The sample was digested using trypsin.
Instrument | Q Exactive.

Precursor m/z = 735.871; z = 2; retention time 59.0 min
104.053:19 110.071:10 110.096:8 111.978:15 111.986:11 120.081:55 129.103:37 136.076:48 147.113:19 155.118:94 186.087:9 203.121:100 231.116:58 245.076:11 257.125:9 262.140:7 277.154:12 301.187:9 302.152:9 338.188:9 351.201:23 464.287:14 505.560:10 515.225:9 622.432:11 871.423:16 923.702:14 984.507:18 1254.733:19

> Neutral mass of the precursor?
1469.727 Da, found by subtracting 1.00728 from the m/z and multiplying the difference by 2.

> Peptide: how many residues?
13 residues long.

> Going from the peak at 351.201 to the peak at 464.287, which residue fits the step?
With a residue mass of 113.084, leucine or isoleucine (L/I) matches the gap of 113.086.

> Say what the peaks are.
mz,ion
104.053,imm M
120.081,imm F
129.103,y1-H2O
136.076,imm Y
147.113,y1
186.087,int. AN
203.121,a2
231.116,b2
245.076,int. DE
257.125,int. AAN
277.154,y2-NH3
302.152,b3
351.201,y3
464.287,y4
871.423,y7
984.507,y8

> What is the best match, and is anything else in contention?
VMAANIDEYLGFK [0.99]

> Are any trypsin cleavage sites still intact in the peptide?
No.

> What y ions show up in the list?
y1, y3, y4, y7 and y8.

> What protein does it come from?
Glutamate synthase (NADPH) small subunit (TPE_2308, S5ZQ60, Treponema pedis), residues 524 to 536.

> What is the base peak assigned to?
The ion a2 gives the peak at m/z 203.121; it corresponds to the first 2 residues (VM), charge 1+, minus CO.